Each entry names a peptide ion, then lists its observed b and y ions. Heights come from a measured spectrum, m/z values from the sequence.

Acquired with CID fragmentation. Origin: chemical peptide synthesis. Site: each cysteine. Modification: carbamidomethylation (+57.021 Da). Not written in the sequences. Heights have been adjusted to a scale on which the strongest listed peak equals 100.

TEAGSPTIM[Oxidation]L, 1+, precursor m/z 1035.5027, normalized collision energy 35
(590.322, 100) y5+;
(757.373, 35) b8+;
(805.412, 32) y8+;
(904.408, 17) b9+;
(677.354, 10) y6+;
(734.375, 10) y7+;
(392.221, 5) y3+;
(644.289, 5) b7+;
(446.188, 2) b5+

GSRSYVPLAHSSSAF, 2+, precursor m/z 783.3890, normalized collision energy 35
(650.326, 100) b6+;
(916.452, 86) y9+;
(931.500, 47) b9+;
(700.849, 46) b14++;
(635.278, 32) y6+;
(534.783, 27) b10++;
(621.815, 27) b12++;
(578.299, 26) b11++;
(1068.558, 25) b10+;
(860.462, 23) b8+;
(665.331, 20) b13++;
(706.315, 18) y7+;
(747.378, 12) b7+;
(498.219, 6) y5+;
(551.257, 6) b5+;
(1015.521, 4) y10+;
(754.878, 3) y14++;
(819.400, 3) y8+;
(1155.591, 3) b11+;
(301.162, 2) b3+;
(466.253, 2) b9++;
(633.312, 2) y12++;
(388.194, 1) b4+;
(508.264, 1) y10++;
(1265.616, 1) y12+

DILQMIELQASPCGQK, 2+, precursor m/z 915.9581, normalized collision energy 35
(589.276, 100) y5+;
(676.308, 91) y6+;
(1155.608, 89) b10+;
(1242.640, 84) b11+;
(747.345, 37) y7+;
(956.512, 37) b8+;
(875.404, 35) y8+;
(1084.571, 27) b9+;
(843.428, 26) b7+;
(1117.531, 24) y10+;
(988.488, 20) y9+;
(714.385, 17) b6+;
(601.301, 9) b5+;
(1230.615, 9) y11+;
(801.903, 6) y14++;
(858.445, 6) y15++;
(559.269, 5) y10++;
(1361.655, 5) y12+;
(332.193, 4) y3+;
(470.261, 4) b4+;
(745.361, 4) y13++;
(1499.723, 4) b13+;
(1684.803, 4) b15+;
(492.223, 3) y4+;
(342.202, 2) b3+;
(615.811, 2) y11++;
(681.331, 1) y12++;
(1489.714, 1) y13+

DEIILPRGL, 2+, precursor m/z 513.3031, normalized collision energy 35
(668.445, 100) y6+;
(555.361, 91) y5+;
(442.277, 90) y4+;
(358.161, 63) b3+;
(471.245, 61) b4+;
(584.329, 53) b5+;
(245.077, 39) b2+;
(781.529, 22) y7+;
(391.268, 21) y7++;
(345.224, 1) y3+;
(447.756, 1) b8++;
(837.483, 1) b7+

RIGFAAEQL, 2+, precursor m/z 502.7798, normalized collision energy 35
(437.233, 100) b8++;
(373.203, 61) b7++;
(745.399, 57) b7+;
(616.357, 52) b6+;
(873.458, 37) b8+;
(545.319, 29) b5+;
(260.160, 18) y2+;
(474.282, 18) b4+;
(389.203, 11) y3+;
(460.240, 8) y4+;
(531.277, 6) y5+;
(308.682, 5) b6++;
(270.192, 4) b2+;
(735.367, 4) y7+;
(327.214, 3) b3+;
(678.346, 1) y6+

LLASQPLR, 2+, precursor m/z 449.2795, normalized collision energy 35
(671.383, 100) y6+;
(227.175, 39) b2+;
(385.256, 28) y3+;
(513.314, 21) y4+;
(600.346, 20) y5+;
(298.213, 8) b3+;
(336.195, 3) y6++;
(392.737, 3) y7++;
(723.440, 3) b7+;
(784.468, 3) y7+;
(175.119, 2) y1+